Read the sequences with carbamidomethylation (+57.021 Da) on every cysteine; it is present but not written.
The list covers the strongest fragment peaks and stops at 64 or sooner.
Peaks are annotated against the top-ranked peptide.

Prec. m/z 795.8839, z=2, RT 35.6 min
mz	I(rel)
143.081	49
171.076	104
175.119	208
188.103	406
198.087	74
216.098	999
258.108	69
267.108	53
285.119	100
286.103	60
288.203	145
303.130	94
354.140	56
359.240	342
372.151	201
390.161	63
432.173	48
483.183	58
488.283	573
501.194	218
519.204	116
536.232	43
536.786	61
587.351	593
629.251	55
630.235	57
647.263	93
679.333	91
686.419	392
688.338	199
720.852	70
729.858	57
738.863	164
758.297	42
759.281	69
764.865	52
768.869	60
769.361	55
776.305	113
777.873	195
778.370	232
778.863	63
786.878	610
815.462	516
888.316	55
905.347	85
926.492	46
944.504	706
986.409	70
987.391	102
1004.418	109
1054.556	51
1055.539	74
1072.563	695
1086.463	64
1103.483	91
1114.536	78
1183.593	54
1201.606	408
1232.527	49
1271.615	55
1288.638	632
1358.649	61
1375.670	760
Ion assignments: 175.119: y1, 188.103: a2, 198.087: b2-18, 216.098: b2, 258.108: int. EQ, 285.119: b3-18, 286.103: b3-17, 288.203: y2, 303.130: b3, 359.240: y3, 372.151: b4-18, 390.161: b4, 432.173: int. SSEQ, 488.283: y4, 501.194: b5-18, 519.204: b5, 536.786: y9^2, 587.351: y5, 629.251: b6-18, 630.235: b6-17, 647.263: b6, 679.333: y12-18^2, 686.419: y6, 688.338: y12^2, 729.858: y13-18^2, 738.863: y13^2, 758.297: b7-18, 759.281: b7-17, 776.305: b7, 786.878: parent-18^2, 815.462: y7, 888.316: b8-17, 905.347: b8, 926.492: y8-18, 944.504: y8, 986.409: b9-18, 987.391: b9-17, 1004.418: b9, 1054.556: y9-18, 1055.539: y9-17, 1072.563: y9, 1086.463: b10-17, 1103.483: b10, 1183.593: y10-18, 1201.606: y10, 1232.527: b11, 1271.615: y11-17, 1288.638: y11, 1358.649: y12-17, 1375.670: y12
Peptide: NTSSEQEEVVEALR
Confidence: firm
Alternatives: none close
Modifications: none; Molecular formula: C64H107N19O28; Calculated monoisotopic mass: 1589.7533 Da; Bond coverage: 13 of 13

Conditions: Sample details: run type: standard. The technique used to fragment the peptides was HCD. These are synthetic peptides, not a digest.